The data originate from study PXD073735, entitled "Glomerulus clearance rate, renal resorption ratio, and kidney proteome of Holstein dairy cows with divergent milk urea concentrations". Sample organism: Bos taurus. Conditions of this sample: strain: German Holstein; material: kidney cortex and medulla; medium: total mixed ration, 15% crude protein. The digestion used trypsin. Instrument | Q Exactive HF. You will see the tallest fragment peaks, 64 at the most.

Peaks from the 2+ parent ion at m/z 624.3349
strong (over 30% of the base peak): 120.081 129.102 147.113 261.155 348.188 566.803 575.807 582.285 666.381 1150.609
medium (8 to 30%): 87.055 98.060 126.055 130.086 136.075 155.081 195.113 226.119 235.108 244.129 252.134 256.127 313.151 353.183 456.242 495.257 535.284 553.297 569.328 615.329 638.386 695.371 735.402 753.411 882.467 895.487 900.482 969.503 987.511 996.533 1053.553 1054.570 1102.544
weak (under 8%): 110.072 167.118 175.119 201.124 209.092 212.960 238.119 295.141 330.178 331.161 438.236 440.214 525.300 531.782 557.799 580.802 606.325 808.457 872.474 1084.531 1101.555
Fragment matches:
y1: 147.11
y2: 261.16
y3: 348.19
y4: 495.26
y5: 582.29
y6: 695.37
y7: 808.46
y8: 895.49
y9: 996.53
y10: 1053.55
y11: 1150.61
y11++: 575.81
b2: 195.11
b3: 252.13
b4: 353.18
b5: 440.21
b6: 553.30
b7: 666.38
b8: 753.41
b9: 900.48
b10: 987.51
b11: 1101.56
y1-H2O: 129.10
y1-NH3: 130.09
y2-NH3: 244.13
y3-H2O: 330.18
y3-NH3: 331.16
y11-H2O++: 566.80
b6-H2O: 535.28
b8-H2O: 735.40
b9-H2O: 882.47
b10-H2O: 969.50
b11-NH3: 1084.53
a2: 167.12
a6: 525.30
a7: 638.39
prec-H2O++: 615.33
int(PG): 155.08
int(SL): 201.12
int(SF): 235.11
int(PGT-H2O): 238.12
int(PGT): 256.13
int(PGTSL): 456.24
int(PGTSLI): 569.33
immonium N: 87.06
immonium F: 120.08
Sequence: PPGTSLISFSNK - 0.99
PTMs: none; Formula: C56H90N14O18; Monoisotopic mass: 1246.6558 Da; Precursor error: -0.4 ppm; Share of listed intensity explained: 83%; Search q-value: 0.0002; Cleavage: one end was not made by the enzyme; Stretches of unproven order: none